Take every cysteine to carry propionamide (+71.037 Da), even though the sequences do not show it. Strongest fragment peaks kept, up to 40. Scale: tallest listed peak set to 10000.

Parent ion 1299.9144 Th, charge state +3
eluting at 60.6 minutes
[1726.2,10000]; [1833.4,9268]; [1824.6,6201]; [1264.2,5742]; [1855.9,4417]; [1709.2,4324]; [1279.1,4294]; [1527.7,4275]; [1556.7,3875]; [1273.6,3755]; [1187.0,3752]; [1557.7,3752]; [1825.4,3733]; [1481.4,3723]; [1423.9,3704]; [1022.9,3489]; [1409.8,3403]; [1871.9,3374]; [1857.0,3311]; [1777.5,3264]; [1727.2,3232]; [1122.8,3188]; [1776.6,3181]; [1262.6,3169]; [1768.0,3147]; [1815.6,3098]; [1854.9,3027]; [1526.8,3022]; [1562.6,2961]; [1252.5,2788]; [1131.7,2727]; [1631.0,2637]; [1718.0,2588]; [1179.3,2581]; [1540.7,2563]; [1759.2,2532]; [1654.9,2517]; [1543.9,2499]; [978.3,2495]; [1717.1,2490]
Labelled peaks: y11 (1262.6), y12 (1409.8), y13 (1556.7), y16 (1871.9), y18^2 (1022.9), y20^2 (1122.8), y21^2 (1187.0), y27^2 (1562.6), b13 (1526.8), b14 (1654.9), b16 (1854.9), b17^2 (978.3), b30^2 (1726.2), b31^2 (1776.6), y13 13C (1557.7)
Possible peptides:
#1 DVSENTEYDKMTIQTVTADSIM[+15.9949]M[+15.9949]NNEDNDITLSK: likely, 70%
#2 DVSENTEYDKM[+15.9949]TIQTVTADSIMM[+15.9949]NNEDNDITLSK: unlikely, 15%

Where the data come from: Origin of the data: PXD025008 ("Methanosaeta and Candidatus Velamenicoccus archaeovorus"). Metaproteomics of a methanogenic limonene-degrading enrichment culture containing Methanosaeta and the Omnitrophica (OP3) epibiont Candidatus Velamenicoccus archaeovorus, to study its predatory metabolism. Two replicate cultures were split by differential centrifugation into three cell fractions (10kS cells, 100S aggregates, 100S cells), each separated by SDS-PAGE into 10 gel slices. Recorded for this sample: run type: fraction series; organism: Methanosaeta and Candidatus Velamenicoccus archaeovorus (enrichment culture); material: cells; medium: methanogenic medium with limonene as carbon source; fraction: gel slice 02. The proteins had been digested by trypsin. Instrument used: LTQ Orbitrap Velos. Fragmentation used: CID. Low-resolution MS/MS; allow 0.5 m/z on fragment masses.